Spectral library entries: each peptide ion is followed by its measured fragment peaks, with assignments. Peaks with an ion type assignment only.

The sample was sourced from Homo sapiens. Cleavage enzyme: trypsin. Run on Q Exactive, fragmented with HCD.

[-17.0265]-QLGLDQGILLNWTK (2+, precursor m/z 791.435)
129.102=100 <y1-H2O+>
130.086=54 <y1-NH3+>
147.113=83 <y1+>
159.091=49 <imm W>
197.128=24 <a2+>
248.160=41 <y2+>
286.139=43 <internal GLD>
367.234=55 <a4+>
395.229=36 <b4+>
434.241=43 <y3+>
510.256=32 <b5+>
548.283=58 <y4+>
661.368=46 <y5+>
695.335=87 <b7+>
774.455=77 <y6+>
808.427=24 <b8+>
944.563=54 <y8+>
1187.651=24 <y10+>
Confidence in the match: 99%